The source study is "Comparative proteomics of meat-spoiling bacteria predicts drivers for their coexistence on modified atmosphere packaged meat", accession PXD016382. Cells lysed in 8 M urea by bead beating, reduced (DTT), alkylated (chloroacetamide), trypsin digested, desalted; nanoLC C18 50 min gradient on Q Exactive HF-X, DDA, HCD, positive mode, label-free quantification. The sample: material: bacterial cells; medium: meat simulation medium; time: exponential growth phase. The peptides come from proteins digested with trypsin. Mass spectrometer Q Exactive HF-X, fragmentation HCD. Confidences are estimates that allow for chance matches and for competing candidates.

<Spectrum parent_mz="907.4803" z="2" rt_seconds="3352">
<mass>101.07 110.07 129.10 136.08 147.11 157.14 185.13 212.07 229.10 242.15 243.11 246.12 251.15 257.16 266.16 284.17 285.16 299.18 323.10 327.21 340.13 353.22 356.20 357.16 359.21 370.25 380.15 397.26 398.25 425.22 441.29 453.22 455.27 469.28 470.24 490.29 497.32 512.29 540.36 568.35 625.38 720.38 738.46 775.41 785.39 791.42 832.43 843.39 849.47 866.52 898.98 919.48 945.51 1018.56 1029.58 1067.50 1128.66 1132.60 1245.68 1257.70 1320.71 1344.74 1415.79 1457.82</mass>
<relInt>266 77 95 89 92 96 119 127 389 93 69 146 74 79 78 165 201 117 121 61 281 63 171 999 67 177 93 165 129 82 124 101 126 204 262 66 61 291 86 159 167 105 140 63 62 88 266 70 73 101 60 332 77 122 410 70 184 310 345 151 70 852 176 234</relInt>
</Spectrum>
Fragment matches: y(1) +K at 147.11 | y(2) +H at 284.17 | y(3) +L at 397.26 | y(4) +D at 512.29 | y(5) +I at 625.38 | y(6) +L at 738.46 | y(7) +Q at 866.52 | y(8) +Y at 1029.58 | y(9) +V at 1128.66 | y(10) +E at 1257.70 | y(11) +S at 1344.74 | y(12) +I at 1457.82 | b(2) +NN at 229.10 | b(3) +Q at 357.16 | b(4) +I at 470.24 | b(7) +SEV at 785.39 | y(1)-H2O at 129.10 | y(2)-H2O at 266.16 | b(2)-NH3 at 212.07 | b(3)-NH3 at 340.13 | b(4)-NH3 at 453.22 | parent-NH3(2+) at 898.98 | int NQ at 243.11 | int LH at 251.15 | int NQI at 356.20 | imm. Q at 101.07 | imm. H at 110.07 | imm. Y at 136.08
Top hit: NNQISEVYQLIDLHK
Confidence: probable
Modified residues: none | Chemical formula: C80H128N22O26 | Theoretical neutral mass: 1812.9370 Da
Probable second peptide in the scan: LAGGVAVINVGAATETELK, 2+, precursor 907.02. Ions: b(2) at 185.13 | b(3) at 242.15 | b(4) at 299.18 | b(5) at 398.25 | b(6) at 469.28 | y(4) at 490.29 | b(7) at 568.35 | y(7) at 791.42 | y(9) at 919.48 | y(10) at 1018.56 | y(11) at 1132.60 | y(12) at 1245.68 | y(14) at 1415.79